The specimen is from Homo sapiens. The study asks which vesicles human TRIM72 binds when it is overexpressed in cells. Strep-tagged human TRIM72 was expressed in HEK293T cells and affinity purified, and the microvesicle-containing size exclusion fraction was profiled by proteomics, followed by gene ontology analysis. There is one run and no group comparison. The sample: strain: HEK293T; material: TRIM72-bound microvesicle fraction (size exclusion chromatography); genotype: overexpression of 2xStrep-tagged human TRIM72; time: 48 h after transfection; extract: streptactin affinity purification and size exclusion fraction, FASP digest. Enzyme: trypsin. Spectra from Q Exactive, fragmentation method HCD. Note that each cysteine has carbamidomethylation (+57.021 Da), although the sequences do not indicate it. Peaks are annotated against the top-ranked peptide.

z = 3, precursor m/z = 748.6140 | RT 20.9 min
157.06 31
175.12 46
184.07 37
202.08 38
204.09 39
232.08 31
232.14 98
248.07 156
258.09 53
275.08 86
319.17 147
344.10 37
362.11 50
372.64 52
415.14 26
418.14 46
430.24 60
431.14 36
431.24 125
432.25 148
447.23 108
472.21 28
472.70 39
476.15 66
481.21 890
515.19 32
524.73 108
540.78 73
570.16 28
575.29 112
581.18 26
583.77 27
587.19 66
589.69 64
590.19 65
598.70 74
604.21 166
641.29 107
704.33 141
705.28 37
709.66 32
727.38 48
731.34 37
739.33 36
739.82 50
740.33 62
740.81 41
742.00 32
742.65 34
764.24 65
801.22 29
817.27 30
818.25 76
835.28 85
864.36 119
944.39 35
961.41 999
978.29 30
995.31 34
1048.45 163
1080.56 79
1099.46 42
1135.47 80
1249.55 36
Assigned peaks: y8 961.41, y8++ 481.21, b5 604.21, y9 1048.45, b2 248.07, y3 319.17, y6 704.33, y7 864.36, y5 575.29, y4 447.23, y9++ 524.73, y2 232.14, internal CN 275.08, b7 835.28, y10 1135.47, b7-NH3 818.25, b4 476.15, b5-NH3 587.19, b6 764.24, internal PC 258.09, b3 362.11, y1 175.12, y8-NH3++ 472.70, internal NS 202.08, y12++ 705.28, internal NS-H2O 184.07, b3-H2O 344.10, y8-NH3 944.39, b8 995.31, internal PCEQ 515.19, internal CA 232.08, b7-H2O 817.27, b8-NH3 978.29, y8-H2O++ 472.21
Suggested sequence: SCNNQCACNSSPCEQQSGR
Conf.: 99%
Mods: only the fixed ones | Chemical formula: C80H130N32O36S4 | Mass error: -0.3 ppm | Explained intensity: 73% | Bond coverage: 17 of 18 | Protein match: Scavenger receptor class F member 2 (SCARF2, Q96GP6) | Neutral mass: 2242.820 Da